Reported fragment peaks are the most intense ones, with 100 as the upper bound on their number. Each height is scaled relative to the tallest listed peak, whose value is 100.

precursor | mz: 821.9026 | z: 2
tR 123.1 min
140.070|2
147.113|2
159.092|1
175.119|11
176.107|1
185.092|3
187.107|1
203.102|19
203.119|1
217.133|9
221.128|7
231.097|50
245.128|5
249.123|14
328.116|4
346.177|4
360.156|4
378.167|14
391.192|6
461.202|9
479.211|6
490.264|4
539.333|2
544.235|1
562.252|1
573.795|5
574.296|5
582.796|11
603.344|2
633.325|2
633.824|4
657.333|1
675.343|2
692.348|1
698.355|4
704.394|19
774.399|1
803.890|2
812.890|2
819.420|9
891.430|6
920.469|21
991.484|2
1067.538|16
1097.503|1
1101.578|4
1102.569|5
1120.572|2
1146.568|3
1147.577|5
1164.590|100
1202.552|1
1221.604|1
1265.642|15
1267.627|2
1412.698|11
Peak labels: y1 at 175.119, y3 at 391.192, y4 at 490.264, y5 at 603.344, y6 at 704.394, y7 at 819.420, y8 at 920.469, y9 at 1067.538, y10 at 1164.590, y10(2+) at 582.796, y11 at 1265.642, y11(2+) at 633.325, y12 at 1412.698, b2 at 231.097, b3 at 378.167, b4 at 479.211, y10-H2O at 1146.568, y10-NH3 at 1147.577, y10-H2O(2+) at 573.795, b3-H2O at 360.156, b4-H2O at 461.202, a2 at 203.102, parent-H2O(2+) at 812.890, internal PF-CO at 217.133, internal FT-CO at 221.128, internal PF at 245.128, internal FT at 249.123, internal FTP at 346.177, internal PFTDT at 562.252, y10-H2O(2+) iso1 at 574.296
Peptide call: TEFTPFTDTLVTDR, 99%
Chemical formula: C73H111N17O26 | Calculated mass: 1641.7886 Da | Mass error: +1.2 ppm | Bond coverage: 11 of 13 | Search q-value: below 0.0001 | Source protein: Tryptophan halogenase (prnA, Q6MN71) | Location: 241-254 | Observed mass: 1641.791 Da | Order not shown by the fragments: T1-E2, T12-D13

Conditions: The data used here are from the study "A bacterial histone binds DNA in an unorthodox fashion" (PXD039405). Sample conditions: organism: Bdellovibrio bacteriovorus; material: cells; extract: whole cell extract; method: Q Exactive, HCD, 120 min gradient. The digesting enzyme was trypsin. For these spectra the fragmentation method was HCD.